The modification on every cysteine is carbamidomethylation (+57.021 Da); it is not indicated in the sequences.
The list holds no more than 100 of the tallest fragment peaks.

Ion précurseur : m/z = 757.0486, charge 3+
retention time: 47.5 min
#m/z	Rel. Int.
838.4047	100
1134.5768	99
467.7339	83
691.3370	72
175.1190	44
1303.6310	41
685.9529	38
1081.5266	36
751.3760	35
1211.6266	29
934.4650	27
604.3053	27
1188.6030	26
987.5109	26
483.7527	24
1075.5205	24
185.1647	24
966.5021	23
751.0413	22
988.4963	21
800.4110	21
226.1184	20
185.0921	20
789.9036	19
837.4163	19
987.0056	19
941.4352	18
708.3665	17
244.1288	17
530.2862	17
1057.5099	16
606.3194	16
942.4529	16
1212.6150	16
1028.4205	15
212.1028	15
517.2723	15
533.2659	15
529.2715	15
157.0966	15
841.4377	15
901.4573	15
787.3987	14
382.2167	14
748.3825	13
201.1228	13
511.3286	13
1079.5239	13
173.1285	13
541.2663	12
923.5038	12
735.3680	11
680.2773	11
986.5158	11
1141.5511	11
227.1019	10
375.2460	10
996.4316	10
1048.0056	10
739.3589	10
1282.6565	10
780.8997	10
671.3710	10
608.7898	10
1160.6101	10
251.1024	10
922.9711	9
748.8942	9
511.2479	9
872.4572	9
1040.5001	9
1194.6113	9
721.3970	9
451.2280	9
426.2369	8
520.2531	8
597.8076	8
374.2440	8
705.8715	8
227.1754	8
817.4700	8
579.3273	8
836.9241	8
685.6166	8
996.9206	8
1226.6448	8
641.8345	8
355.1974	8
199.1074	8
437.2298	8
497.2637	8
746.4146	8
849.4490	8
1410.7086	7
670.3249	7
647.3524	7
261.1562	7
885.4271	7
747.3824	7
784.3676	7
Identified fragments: 838.4047 y8 | 691.3370 y7 | 175.1190 y1 | 1303.6310 b12 | 1081.5266 y10 | 751.3760 p-NH3+++ | 604.3053 y6 | 1188.6030 b11 | 483.7527 y9++ | 1075.5205 b10 | 966.5021 y9 | 751.0413 p-H2O+++ | 988.4963 b9 | 800.4110 b7 | 226.1184 int(SGV-H2O) | 789.9036 b14++ | 244.1288 int(SGV) | 1057.5099 b10-H2O | 517.2723 y5 | 901.4573 b8 | 511.3286 b5 | 541.2663 y10++ | 735.3680 y14++ | 1048.0056 b20++ | 780.8997 b14-H2O++ | 671.3710 b6 | 1160.6101 a11 | 1194.6113 y11 | 451.2280 b8++ | 597.8076 y11++
Candidate: RLIGACETSSIDKFSSGVADR
How sure: 0.99
Modified residues: only the fixed ones
Precursor mass error: +3.1 ppm
Explained intensity: 41%
Backbone bonds with an ion: 13 of 20
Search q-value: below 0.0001
Species: Nasonia vitripennis
Stretches of unproven order: R1-A5, G17-D20

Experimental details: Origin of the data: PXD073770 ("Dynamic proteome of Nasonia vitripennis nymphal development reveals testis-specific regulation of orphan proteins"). The origin of the sample is Nasonia vitripennis. Digestion: trypsin. Source instrument: Q Exactive HF.